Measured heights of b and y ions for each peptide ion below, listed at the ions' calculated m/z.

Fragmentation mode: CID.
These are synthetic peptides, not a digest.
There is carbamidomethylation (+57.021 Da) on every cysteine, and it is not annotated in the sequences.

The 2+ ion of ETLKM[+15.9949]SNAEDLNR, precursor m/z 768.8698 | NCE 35
    1065.463 100 <y_9>
    918.428 91 <y_8>
    402.246 63 <y_3>
    597.283 52 <y_10++>
    653.825 51 <y_11++>
    517.273 40 <y_4>
    1135.494 33 <b_10>
    717.353 28 <y_6>
    704.348 27 <y_12++>
    646.315 26 <y_5>
    831.396 23 <y_7>
    1193.558 13 <y_10>
    1020.467 10 <b_9>
    619.312 8 <b_5>
    472.277 7 <b_4>
    289.162 7 <y_2>
    344.182 5 <b_3>
    1362.621 4 <b_12>
    891.424 4 <b_8>
    820.387 3 <b_7>
    624.792 3 <b_11++>
    533.235 3 <y_9++>
    1248.578 2 <b_11>
    231.098 1 <b_2>
    1306.642 1 <y_11>
    353.676 1 <b_6++>
    568.250 1 <b_10++>
    359.180 1 <y_6++>

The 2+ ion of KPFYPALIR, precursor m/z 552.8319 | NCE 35
    488.784 100 <y_8++>
    976.561 71 <y_8>
    569.377 69 <y_5>
    732.440 67 <y_6>
    879.509 54 <y_7>
    536.287 16 <b_4>
    226.155 13 <b_2>
    930.545 7 <b_8>
    373.223 3 <b_3>
    175.119 3 <y_1>
    409.234 3 <b_7++>
    366.724 3 <y_6++>
    817.461 2 <b_7>
    472.324 2 <y_4>
    285.192 2 <y_5++>
    401.287 1 <y_3>
    440.258 1 <y_7++>
    288.203 1 <y_2>
    704.377 1 <b_6>
    633.340 1 <b_5>
    465.776 1 <b_8++>
    317.173 1 <b_5++>

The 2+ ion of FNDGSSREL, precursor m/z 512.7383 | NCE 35
    504.278 100 <y_4>
    763.358 85 <y_7>
    382.183 51 <y_7++>
    648.331 42 <y_6>
    262.119 39 <b_2>
    764.332 36 <b_7>
    447.191 33 <b_8++>
    377.146 24 <b_3>
    591.310 18 <y_5>
    417.246 12 <y_3>
    877.401 8 <y_8>
    893.375 6 <b_8>
    439.204 5 <y_8++>
    434.167 5 <b_4>
    261.145 2 <y_2>
    521.199 1 <b_5>
    608.231 1 <b_6>
    296.158 1 <y_5++>

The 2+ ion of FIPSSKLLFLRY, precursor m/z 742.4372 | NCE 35
    612.361 100 <y_10++>
    1223.715 12 <y_10>
    824.503 5 <y_6>
    651.900 5 <b_11++>
    711.419 5 <y_5>
    598.335 4 <y_4>
    886.540 2 <b_8>
    773.456 2 <b_7>
    952.598 2 <y_7>
    1039.630 1 <y_8>
    668.903 1 <y_11++>
    451.266 1 <y_3>
    520.319 1 <y_8++>
    563.835 1 <y_9++>
    261.160 1 <b_2>
    1126.662 1 <y_9>
    338.182 1 <y_2>
    1033.608 1 <b_9>
    1146.692 1 <b_10>
    660.372 1 <b_6>
    476.803 1 <y_7++>
    532.277 1 <b_5>
    445.245 1 <b_4>
    1302.793 1 <b_11>
    358.213 1 <b_3>
    412.755 1 <y_6++>
    443.773 1 <b_8++>
    387.231 1 <b_7++>

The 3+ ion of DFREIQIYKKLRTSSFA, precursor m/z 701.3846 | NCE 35
    657.382 100 <y_11++>
    909.515 98 <y_8>
    781.420 79 <y_7>
    902.473 51 <b_7>
    1065.536 50 <b_8>
    789.389 49 <b_6>
    1037.610 46 <y_9>
    668.336 46 <y_6>
    661.330 38 <b_5>
    661.367 38 <b_10++>
    600.840 25 <y_10++>
    795.959 21 <b_12++>
    933.515 20 <b_15++>
    1193.631 18 <b_9>
    842.475 18 <y_14++>
    455.261 18 <y_8++>
    519.309 17 <y_9++>
    1200.674 13 <y_10>
    1007.049 12 <b_16++>
    717.909 11 <b_11++>
    846.483 10 <b_13++>
    548.246 10 <b_4>
    920.526 7 <y_15++>
    533.272 7 <b_8++>
    395.198 7 <b_6++>
    419.204 6 <b_3>
    889.999 6 <b_14++>
    237.123 6 <y_2>
    597.319 5 <b_9++>
    512.235 5 <y_5>
    721.412 4 <y_12++>
    451.740 3 <b_7++>
    1313.758 3 <y_11>
    411.187 3 <y_4>
    331.169 2 <b_5++>
    324.155 2 <y_3>
    391.214 2 <y_7++>
    263.103 1 <b_2>
    1441.816 1 <y_12>
    210.106 1 <b_3++>
    1434.810 1 <b_11>
    1321.726 1 <b_10>
    1554.900 1 <y_13>

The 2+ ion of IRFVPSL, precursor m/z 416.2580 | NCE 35
    516.329 100 <b_4>
    316.187 87 <y_3>
    700.414 30 <b_6>
    307.195 11 <b_5++>
    350.711 7 <b_6++>
    132.102 5 <y_1>
    718.425 2 <y_6>
    270.192 2 <b_2>
    219.134 2 <y_2>
    562.324 2 <y_5>
    613.382 1 <b_5>
    258.668 1 <b_4++>
    359.716 1 <y_6++>

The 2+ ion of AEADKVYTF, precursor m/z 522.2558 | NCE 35
    843.425 100 <y_7>
    878.425 53 <b_8>
    777.378 40 <b_7>
    201.087 37 <b_2>
    267.134 30 <y_2>
    166.086 19 <y_1>
    430.197 19 <y_3>
    614.314 18 <b_6>
    772.388 17 <y_6>
    439.716 14 <b_8++>
    272.124 6 <b_3>
    387.151 6 <b_4>
    515.246 6 <b_5>
    657.361 5 <y_5>
    486.737 5 <y_8++>
    422.216 3 <y_7++>
    389.193 1 <b_7++>
    529.266 1 <y_4>
    972.467 1 <y_8>
    329.184 1 <y_5++>
    258.127 1 <b_5++>